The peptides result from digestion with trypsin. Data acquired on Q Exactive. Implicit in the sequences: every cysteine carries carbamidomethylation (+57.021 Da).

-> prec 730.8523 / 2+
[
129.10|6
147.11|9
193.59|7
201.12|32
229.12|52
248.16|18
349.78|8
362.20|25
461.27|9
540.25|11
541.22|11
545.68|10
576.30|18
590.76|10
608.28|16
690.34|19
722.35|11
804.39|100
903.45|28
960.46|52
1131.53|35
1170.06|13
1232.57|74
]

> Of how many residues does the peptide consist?
14 amino acid residues.

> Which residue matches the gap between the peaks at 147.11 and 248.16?
The peaks are 101.05 apart, matching threonine (T) with residue mass 101.05.

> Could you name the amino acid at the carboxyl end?
The residue is lysine (K).

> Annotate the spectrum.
{"y1": 147.11, "y2": 248.16, "y3": 362.20, "y4": 461.27, "y5": 576.30, "y6": 690.34, "y7": 804.39, "y8": 903.45, "y9": 960.46, "y11": 1131.53, "y12": 1232.57, "b2": 229.12, "y1-H2O": 129.10, "y12-NH3^2": 608.28, "b6-H2O": 540.25, "b6-NH3": 541.22, "a2": 201.12}

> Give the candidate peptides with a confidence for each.
  VETGNGVNNDVNTK | 99%

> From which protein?
Uncharacterized protein YbgS (ybgS, P64437, Salmonella typhimurium), residues 109 to 122; the same sequence is also encoded elsewhere (other genes: 17).

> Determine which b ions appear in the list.
b2.

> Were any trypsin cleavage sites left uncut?
The peptide contains none.

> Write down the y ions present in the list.
y1, y2, y3, y4, y5, y6, y7, y8, y9, y11 and y12.